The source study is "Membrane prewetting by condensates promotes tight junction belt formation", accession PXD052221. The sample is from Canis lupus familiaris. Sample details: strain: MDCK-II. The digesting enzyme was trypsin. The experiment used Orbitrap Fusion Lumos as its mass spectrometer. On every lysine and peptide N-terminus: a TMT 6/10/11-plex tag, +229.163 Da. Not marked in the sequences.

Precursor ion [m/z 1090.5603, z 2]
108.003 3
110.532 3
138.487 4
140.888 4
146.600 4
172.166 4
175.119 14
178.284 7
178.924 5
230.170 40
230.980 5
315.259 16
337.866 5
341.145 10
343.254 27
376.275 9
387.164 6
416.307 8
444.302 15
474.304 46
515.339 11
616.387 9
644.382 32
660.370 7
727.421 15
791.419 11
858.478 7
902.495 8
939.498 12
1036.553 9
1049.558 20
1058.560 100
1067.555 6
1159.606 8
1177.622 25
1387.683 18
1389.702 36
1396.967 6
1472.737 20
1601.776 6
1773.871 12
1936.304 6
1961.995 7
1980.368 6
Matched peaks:
y1: 175.119
y4: 474.304
y6: 660.370
y8: 902.495
y9: 1049.558
y10: 1177.622
y12: 1389.702
b1: 343.254
b2: 444.302
b3: 515.339
b4: 644.382
b5: 791.419
y10-H2O: 1159.606
y13-CH4SO: 1472.737
y14-CH4SO: 1601.776
y16-CH4SO: 1773.871
b5-CH4SO: 727.421
b7-CH4SO: 939.498
b8-CH4SO: 1067.555
a1: 315.259
a2: 416.307
a4: 616.387
p-CH4SO++: 1058.560
PDQ internal: 341.145
cleaved tag: 230.170
Sequence: LTAEM[+15.9949]PDQFEIADSVLR
Certainty: confident, 99%
Chemical formula: C92[13C]4H155N22[15N]O32S
Calculated monoisotopic mass: 2179.1034 Da
Matched intensity: 81%
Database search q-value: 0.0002
Species: Canis lupus
Residues the ladder does not order: P6-D7, E10-I11, A12-D13, S14-L16